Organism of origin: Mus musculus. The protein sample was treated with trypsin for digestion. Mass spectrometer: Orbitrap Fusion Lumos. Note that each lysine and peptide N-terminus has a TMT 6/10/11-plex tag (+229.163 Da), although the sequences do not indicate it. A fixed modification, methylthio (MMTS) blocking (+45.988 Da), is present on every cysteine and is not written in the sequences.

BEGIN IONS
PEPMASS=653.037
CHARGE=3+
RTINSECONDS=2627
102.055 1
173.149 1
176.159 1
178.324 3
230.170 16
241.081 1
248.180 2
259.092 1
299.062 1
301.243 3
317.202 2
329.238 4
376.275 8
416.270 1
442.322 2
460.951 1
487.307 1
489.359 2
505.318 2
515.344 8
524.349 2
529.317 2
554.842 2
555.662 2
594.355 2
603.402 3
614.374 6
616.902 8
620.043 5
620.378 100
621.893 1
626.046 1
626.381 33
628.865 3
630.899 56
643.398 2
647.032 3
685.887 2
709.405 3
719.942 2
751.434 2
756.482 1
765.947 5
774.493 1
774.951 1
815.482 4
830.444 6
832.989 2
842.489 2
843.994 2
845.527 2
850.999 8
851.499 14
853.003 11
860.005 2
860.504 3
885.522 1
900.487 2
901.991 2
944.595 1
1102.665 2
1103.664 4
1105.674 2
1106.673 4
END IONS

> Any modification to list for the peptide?
Yes, it bears phosphorylation on S8.

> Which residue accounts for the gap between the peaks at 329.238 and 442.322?
A difference of 113.084 is observed; it matches leucine or isoleucine (L/I), residue mass 113.084.

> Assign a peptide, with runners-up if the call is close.
VLSGEDKS[Phospho]NIK, 99%

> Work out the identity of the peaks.
620.38 -> precursor-H3PO4+++, 230.17 -> intact tag, 515.34 -> y5-H3PO4++, 376.28 -> y1+, 830.44 -> b6+, 765.95 -> y10-H3PO4++, 329.24 -> b1+, 647.03 -> precursor-H2O+++, 628.87 -> b8-H3PO4++, 301.24 -> a1+, 709.41 -> y9-H3PO4++, 603.40 -> y3+, 685.89 -> b9-H3PO4++, 442.32 -> b2+, 489.36 -> y2+, 594.36 -> b7++, 102.06 -> immonium E

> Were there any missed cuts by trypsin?
The sequence shows 1: after K7.

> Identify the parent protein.
Hemoglobin subunit alpha (Hba, P01942), residues 2 to 12 (other genes whose proteins hold it: 7).

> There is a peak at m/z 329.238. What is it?
That peak, m/z 329.238, is b1+: the first residue (V), charge 1+.